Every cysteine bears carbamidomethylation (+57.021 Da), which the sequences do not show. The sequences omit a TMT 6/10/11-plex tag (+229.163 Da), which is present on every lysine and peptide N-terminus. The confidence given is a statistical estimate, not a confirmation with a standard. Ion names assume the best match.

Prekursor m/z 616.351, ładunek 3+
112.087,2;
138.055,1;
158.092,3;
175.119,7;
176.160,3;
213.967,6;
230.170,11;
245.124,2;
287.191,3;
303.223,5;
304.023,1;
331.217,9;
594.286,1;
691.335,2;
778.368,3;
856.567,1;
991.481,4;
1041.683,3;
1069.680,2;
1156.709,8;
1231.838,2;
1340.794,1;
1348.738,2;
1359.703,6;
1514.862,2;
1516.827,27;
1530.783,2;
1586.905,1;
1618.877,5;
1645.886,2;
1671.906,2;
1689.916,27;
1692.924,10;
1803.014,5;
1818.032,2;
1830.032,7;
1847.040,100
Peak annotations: 175.119 is y1 +R, 594.286 is y6, 691.335 is y7 +P, 778.368 is y8 +S, 991.481 is y11 +GGV, 1348.738 is y12 +K, 1516.827 is y14 +PA, 331.217 is b1 +T, 856.567 is b4 +PAK, 1069.680 is b7 +GGV, 1156.709 is b8 +S, 1340.794 is b10 +PS, 1514.862 is b12 +SS, 158.092 is y1-NH3, 245.124 is y2-NH3, 303.223 is a1, 1041.683 is a7, 1847.040 is prec, 112.087 is R-NH3 immonium, 230.170 is whole tag
Best candidate: TPAKGGVSPSSSASR
Assignment confidence: 99%
PTMs: only the fixed ones
Formula: C72[13C]8H137N21[15N]2O26
Monoisotopic mass: 1846.0314 Da
Residues whose order the peaks leave open: P2-A3, G5-V7, A13-S14

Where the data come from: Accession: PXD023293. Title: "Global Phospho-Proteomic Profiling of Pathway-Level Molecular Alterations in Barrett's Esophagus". Organism of origin: Homo sapiens. Experimental condition: material: esophageal biopsy; multiplexed: Barrett's esophagus, paired adjacent normal and non-Barrett's control biopsies. Proteolysis: trypsin. Source instrument: Q Exactive HF-X. Processing: isotope clusters collapsed and converted to charge 1; other peaks left as measured.